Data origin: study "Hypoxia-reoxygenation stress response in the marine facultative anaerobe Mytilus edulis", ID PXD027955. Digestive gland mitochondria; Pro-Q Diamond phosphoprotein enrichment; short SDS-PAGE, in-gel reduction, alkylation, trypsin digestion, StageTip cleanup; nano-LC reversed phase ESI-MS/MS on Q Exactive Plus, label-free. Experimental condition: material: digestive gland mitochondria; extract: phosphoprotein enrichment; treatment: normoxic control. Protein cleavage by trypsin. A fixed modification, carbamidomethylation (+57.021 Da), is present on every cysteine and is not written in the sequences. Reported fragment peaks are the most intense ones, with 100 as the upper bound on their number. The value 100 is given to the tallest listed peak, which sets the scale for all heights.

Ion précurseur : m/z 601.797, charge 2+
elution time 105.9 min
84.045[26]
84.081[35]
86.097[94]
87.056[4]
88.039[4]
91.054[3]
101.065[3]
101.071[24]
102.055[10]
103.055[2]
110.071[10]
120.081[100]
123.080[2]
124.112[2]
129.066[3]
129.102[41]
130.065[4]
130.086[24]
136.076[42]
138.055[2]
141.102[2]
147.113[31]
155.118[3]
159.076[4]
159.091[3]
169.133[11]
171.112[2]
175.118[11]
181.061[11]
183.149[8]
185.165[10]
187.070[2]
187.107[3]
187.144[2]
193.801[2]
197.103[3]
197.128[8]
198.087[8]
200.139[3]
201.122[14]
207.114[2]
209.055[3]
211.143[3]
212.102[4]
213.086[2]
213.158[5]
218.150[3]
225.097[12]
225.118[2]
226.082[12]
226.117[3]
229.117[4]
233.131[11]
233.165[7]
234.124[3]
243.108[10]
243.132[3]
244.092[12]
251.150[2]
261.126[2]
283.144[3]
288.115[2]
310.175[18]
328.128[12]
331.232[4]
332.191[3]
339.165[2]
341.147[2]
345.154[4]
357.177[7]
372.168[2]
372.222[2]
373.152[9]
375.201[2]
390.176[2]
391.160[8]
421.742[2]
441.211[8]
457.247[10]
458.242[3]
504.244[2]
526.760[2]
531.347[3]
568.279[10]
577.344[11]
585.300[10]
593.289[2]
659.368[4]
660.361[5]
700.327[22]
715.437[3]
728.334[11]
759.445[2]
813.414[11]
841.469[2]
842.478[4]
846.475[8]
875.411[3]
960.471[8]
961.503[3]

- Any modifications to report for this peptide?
  None to report.

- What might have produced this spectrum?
    QNFLDQFYK [0.99]

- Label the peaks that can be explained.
  120.081: immonium F | 86.097: immonium L/I | 136.076: immonium Y | 129.102: y1-H2O | 84.081: immonium K-NH3 | 147.113: y1 | 84.045: immonium Q-NH3 | 130.086: y1-NH3 | 101.071: a1 | 700.327: y5 | 310.175: y2 | 201.122: internal LD-CO | 244.092: internal DQ | 225.097: b2-H2O | 226.082: b2-NH3 | 813.414: y6 | 728.334: b6-H2O | 585.300: y4 | 568.279: y4-NH3 | 457.247: y3 | 243.108: b2 | 373.152: b3-NH3 | 391.160: internal DQF | 960.471: y7 | 357.177: internal LDQ | 88.039: immonium D | 87.056: immonium N | 229.117: internal LD | 372.168: b3-H2O | 390.176: b3 | 375.201: internal NFL | 504.244: internal FLDQ

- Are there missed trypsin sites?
  Zero.

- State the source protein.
  ECE (MEDL_6329, A0A8S3QAV0), residues 360 to 368.